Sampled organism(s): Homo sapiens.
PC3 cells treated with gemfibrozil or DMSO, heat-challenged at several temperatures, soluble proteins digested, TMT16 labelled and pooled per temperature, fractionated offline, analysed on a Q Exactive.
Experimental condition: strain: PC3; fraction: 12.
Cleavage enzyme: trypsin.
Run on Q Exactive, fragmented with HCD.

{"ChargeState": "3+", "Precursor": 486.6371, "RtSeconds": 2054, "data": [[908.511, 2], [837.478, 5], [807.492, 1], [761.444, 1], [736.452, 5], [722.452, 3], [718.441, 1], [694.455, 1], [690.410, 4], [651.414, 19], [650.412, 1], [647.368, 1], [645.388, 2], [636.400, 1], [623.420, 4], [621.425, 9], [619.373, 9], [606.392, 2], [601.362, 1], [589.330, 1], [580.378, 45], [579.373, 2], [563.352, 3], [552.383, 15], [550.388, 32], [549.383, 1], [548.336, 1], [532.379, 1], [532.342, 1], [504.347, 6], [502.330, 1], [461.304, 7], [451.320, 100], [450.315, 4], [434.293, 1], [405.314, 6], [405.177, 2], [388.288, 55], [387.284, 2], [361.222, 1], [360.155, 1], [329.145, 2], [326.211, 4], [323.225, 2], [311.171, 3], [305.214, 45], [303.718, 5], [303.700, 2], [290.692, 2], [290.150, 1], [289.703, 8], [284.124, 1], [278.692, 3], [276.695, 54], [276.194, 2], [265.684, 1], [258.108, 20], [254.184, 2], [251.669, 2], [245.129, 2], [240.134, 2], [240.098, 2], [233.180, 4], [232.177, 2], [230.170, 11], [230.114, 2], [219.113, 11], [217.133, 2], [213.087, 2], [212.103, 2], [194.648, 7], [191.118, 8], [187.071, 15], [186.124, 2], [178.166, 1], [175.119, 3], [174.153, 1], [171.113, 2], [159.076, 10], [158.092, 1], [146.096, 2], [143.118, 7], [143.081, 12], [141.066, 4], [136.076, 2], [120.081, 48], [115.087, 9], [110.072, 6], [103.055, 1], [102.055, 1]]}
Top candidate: K[TMTpro]FAADAVK[TMTpro]
Posterior probability: 80%
Ion assignments:
mz,ion
115.087,int(AA-CO)
120.081,immonium F
143.081,int(AA)
143.118,int(AV-CO)
159.076,int(AD-CO)
171.113,int(AV)
187.071,int(AD)
191.118,int(FA-CO)
219.113,int(FA)
258.108,int(AAD)
290.150,int(FAA)
290.692,b2++
305.214,whole tag
326.211,b3++
329.145,int(AADA)
405.177,int(FAAD)
405.314,a1
434.293,y1-NH3
451.320,y1
532.379,y2-H2O
550.388,y2
552.383,a2
563.352,b2-NH3
580.378,b2
621.425,y3
623.420,a3
651.414,b3
694.455,a4
718.441,y4-H2O
722.452,b4
736.452,y4
807.492,y5
837.478,b5
908.511,b6